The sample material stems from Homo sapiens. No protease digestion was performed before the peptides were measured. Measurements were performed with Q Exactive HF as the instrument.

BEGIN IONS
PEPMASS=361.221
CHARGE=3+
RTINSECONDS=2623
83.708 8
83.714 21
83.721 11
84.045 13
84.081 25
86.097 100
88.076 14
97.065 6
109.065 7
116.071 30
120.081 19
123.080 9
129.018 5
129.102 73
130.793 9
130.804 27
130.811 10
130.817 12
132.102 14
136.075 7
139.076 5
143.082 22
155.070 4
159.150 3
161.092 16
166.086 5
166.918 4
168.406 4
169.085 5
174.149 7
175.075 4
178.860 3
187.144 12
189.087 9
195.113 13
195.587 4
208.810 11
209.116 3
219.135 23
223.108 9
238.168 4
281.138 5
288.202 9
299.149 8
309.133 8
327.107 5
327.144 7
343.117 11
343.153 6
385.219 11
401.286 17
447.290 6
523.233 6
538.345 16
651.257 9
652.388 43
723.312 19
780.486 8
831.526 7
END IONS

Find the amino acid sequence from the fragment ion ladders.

Given a precursor m/z of 361.221 and a charge of 3+, the neutral mass equals 1080.641 Da.

The y series goes from the C-terminus, and its starting value is water plus a proton (19.018):
y1 132.102: +113.084 = L/I
y2 288.202: +156.100 = R
y3 401.286: +113.084 = L/I
y4 538.345: +137.059 = H
y5 652.388: +114.043 = N
y6 780.486: +128.098 = K
Taking the last y ion from MH+ leaves 301.16 = a gap (residues unknown)

Putting the steps together: {301.16}KNHLRL. This is not a full sequence. Leu and Ile weigh the same, so both are written L.

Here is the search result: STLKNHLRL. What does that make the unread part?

STL accounts for the 301.16 gap (calc. 301.164).
Calculated mass 1080.640 Da; observed 1080.641 Da.

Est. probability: 0.99
Annotation:
  86.097 imm. L/I
  652.388 y5
  84.081 imm. K-NH3
  401.286 y3
  538.345 y4
  161.092 a2
  132.102 y1
  288.202 y2
  189.087 b2
  780.486 y6
  447.290 y7++